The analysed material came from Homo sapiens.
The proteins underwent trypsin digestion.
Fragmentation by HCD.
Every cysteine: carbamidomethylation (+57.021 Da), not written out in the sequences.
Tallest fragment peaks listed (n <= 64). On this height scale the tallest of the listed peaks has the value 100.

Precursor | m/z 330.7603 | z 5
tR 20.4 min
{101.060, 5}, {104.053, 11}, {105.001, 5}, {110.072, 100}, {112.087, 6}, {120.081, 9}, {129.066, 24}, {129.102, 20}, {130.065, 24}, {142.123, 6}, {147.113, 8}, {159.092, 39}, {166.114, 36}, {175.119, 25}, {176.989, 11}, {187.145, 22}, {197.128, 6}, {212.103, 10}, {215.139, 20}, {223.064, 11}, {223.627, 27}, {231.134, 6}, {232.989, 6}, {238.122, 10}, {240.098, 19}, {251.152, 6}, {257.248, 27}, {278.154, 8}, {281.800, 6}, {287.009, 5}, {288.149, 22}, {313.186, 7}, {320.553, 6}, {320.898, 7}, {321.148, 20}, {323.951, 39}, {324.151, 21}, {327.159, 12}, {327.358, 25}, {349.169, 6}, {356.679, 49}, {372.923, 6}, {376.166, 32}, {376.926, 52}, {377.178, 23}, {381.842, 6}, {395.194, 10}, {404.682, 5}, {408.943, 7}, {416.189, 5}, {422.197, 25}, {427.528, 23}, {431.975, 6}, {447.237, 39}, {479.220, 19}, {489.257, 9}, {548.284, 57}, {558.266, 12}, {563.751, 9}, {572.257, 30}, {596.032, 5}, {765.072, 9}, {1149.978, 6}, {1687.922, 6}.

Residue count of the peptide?
It contains 12 residues.

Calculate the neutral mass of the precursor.
The value is 1648.765 Da, the product of (m/z − 1.00728) and 5.

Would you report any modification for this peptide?
None to report.

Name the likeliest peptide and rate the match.
- QQLHWNMHEDRR, 99%

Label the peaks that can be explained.
- 104.053: imm(M)
- 110.072: imm(H)
- 112.087: imm(R-NH3)
- 159.092: imm(W)
- 166.114: y2++
- 175.119: y1
- 223.627: y3++
- 238.122: y5+++
- 240.098: b2-NH3
- 251.152: LH internal
- 281.800: y6+++
- 288.149: y4++
- 327.159: precursor-H2O^5
- 327.358: precursor-NH3^5
- 356.679: y5++
- 381.842: y8+++
- 395.194: b6-H2O++
- 422.197: y6++
- 427.528: y9+++
- 479.220: y7++
- 489.257: b4-H2O
- 558.266: y4-NH3
- 563.751: y8-NH3++
- 572.257: y8++